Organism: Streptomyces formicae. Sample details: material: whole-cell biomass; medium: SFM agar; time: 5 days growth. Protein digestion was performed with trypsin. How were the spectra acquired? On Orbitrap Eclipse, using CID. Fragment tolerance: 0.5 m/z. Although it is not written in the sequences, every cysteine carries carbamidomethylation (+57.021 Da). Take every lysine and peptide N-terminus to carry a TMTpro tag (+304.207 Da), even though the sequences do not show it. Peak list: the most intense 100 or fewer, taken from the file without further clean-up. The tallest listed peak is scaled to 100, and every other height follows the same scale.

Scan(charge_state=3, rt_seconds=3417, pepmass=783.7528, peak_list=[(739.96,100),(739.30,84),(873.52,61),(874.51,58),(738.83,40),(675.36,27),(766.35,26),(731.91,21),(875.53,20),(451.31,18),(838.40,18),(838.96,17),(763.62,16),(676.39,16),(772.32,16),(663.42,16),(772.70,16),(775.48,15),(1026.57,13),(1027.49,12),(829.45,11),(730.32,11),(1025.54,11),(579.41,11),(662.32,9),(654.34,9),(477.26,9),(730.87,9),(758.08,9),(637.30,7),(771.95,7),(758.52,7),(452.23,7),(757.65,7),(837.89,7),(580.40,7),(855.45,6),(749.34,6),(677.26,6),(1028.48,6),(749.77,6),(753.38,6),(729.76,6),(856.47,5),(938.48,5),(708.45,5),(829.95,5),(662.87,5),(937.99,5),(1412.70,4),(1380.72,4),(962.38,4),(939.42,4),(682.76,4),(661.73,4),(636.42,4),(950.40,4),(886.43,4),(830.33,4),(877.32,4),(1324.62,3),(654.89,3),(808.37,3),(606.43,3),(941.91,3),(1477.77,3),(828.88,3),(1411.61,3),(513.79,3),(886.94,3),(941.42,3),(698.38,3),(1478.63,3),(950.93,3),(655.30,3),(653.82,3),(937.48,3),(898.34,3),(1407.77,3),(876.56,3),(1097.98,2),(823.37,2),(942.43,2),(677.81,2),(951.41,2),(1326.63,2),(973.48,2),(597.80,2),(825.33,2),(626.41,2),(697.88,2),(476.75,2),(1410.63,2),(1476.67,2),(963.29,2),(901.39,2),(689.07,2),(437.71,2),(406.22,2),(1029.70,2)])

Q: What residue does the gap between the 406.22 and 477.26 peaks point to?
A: For a gap of 71.04, the match is alanine (A), with residue mass 71.04.

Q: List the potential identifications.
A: TAPTPTPGPSLSDDEQK
Est. probability: 0.99

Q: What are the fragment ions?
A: b1 (406.22) | y1 (451.31) | y1 isotope (452.23) | b2 (477.26) | y2 (579.41) | b11-H2O^2 or b11-NH3^2 (654.34) | y9^2 (662.32) | b11^2 (662.87) | b4 (675.36) | y3 (708.45) | y11^2 (739.30) | b5 (772.32) | y4 (823.37) | y13^2 (838.40) | b6-H2O (855.45) | b6 (873.52) | y5 (938.48) | y5 isotope (939.42) | y6 (1025.54) | y11 (1476.67)